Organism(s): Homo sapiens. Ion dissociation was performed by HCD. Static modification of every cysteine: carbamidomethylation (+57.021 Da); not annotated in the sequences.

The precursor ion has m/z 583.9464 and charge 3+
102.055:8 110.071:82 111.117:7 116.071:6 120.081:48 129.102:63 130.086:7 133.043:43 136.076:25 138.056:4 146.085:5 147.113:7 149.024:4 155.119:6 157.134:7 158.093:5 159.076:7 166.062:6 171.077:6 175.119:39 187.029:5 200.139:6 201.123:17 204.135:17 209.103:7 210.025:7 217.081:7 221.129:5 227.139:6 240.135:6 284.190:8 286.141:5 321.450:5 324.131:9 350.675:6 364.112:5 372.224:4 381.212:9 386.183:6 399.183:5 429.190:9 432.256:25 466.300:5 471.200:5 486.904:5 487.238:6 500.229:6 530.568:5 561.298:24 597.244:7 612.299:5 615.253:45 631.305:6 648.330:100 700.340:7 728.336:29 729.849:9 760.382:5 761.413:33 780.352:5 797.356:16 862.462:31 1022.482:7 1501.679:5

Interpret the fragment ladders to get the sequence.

With m/z 583.9464 and charge 3+, the precursor has a neutral mass of 1748.817 Da.

y ladder as read from the C-terminus, with water plus a proton (19.018) as the base:
y1 175.119: +156.101 = R
y3 432.256: +257.137 = a gap consistent with E + K, or R + T
y4 561.298: +129.042 = E
y5 648.330: +87.032 = S
y6 761.413: +113.083 = L/I
y7 862.462: +101.049 = T
y8 1022.482: +160.020 = C(+57.02)
Subtract the last y ion from the whole peptide (MH+): 727.34 = a gap of unknown composition

The b-ion series, read from the N-terminus, with a start of 1.007 (one proton):
b? 429.190: +428.183 = a gap of unknown composition
b? 500.229: +71.039 = A
b? 615.253: +115.024 = D
b? 728.336: +113.083 = L/I

Together the steps give <428.183>ADLCTLSE<257.137>R, with each open stretch written as its mass. Mass does not tell L from I, so L stands for either.

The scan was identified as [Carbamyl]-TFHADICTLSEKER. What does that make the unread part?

428.183: [Carbamyl]-TFH, 428.181 by calculation
257.137: KE, 257.138 by calculation
The whole peptide comes to 1748.815 Da, against 1748.817 measured.

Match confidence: firm, 99%
Fragment ions: 102.055 (immonium E) | 110.071 (immonium H) | 120.081 (immonium F) | 133.043 (immonium C(cam)) | 158.093 (y1-NH3+) | 175.119 (y1+) | 201.123 (internal-LS) | 209.103 (internal-HA) | 217.081 (internal-SE) | 324.131 (internal-HAD) | 381.212 (y6++) | 429.190 (b3+) | 432.256 (y3+) | 471.200 (internal-FHAD) | 486.904 (y12+++) | 487.238 (y12+++ 13C) | 500.229 (b4+) | 561.298 (y4+) | 597.244 (b5-H2O+) | 615.253 (b5+) | 631.305 (y5-NH3+) | 648.330 (y5+) | 700.340 (a6+) | 728.336 (b6+) | 729.849 (y12++) | 761.413 (y6+) | 862.462 (y7+) | 1022.482 (y8+)